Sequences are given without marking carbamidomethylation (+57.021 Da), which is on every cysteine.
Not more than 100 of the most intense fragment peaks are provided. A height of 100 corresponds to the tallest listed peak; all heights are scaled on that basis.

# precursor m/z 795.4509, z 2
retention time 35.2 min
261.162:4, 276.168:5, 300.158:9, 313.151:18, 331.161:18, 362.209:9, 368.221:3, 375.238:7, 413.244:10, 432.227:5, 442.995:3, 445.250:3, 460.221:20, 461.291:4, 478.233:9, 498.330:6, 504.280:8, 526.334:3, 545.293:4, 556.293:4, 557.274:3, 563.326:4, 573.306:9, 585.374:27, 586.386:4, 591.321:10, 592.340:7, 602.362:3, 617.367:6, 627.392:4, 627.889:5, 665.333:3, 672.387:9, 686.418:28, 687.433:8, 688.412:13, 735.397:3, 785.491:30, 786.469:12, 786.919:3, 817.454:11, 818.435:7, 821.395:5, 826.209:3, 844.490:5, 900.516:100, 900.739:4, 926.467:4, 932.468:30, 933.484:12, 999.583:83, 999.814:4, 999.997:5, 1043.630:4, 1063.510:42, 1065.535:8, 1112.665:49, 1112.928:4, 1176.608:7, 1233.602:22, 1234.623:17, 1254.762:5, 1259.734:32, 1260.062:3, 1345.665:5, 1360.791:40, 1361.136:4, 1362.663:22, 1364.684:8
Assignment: TQTFLVDVTPLSLR
Certainty: 0.99
Not ruled out: none close
Modified residues: none | Error: +3.0 ppm | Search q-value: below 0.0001 | From protein: Chaperone protein DnaK (MXAN_2747, Q1D8Q9) | Residues: 385-398 | Taxon: Myxococcus xanthus | Observed mass: 1588.887 Da | Residues the ladder does not order: T1-Q2, P10-L11, S12-R14
Peak annotations:
- y3 +SLR, 375.238
- y5 +PL, 585.374
- y6 +T, 686.418
- y7 +V, 785.491
- y8 +D, 900.516
- y9 +V, 999.583
- y10 +L, 1112.665
- y11 +F, 1259.734
- y12 +T, 1360.791
- b3 +TQT, 331.161
- b4 +F, 478.233
- b5 +L, 591.321
- y12-NH3 2+, 672.387
- b3-H2O, 313.151
- b4-H2O, 460.221
- b5-H2O, 573.306
- internal FL, 261.162
- internal TFL, 362.209
Probably co-isolated: LLEGLMDEAIEVTR (2+), giving y2 276.168, b4 413.244, y4 504.280, y5 617.367, y8 932.468, y9 1063.510, y12 1362.663

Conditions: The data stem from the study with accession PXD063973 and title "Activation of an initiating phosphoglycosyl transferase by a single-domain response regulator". Biological source: Myxococcus xanthus DK 1622. Protein cleavage by trypsin. Tandem mass spectra were obtained on Orbitrap Exploris 480 by means of HCD fragmentation.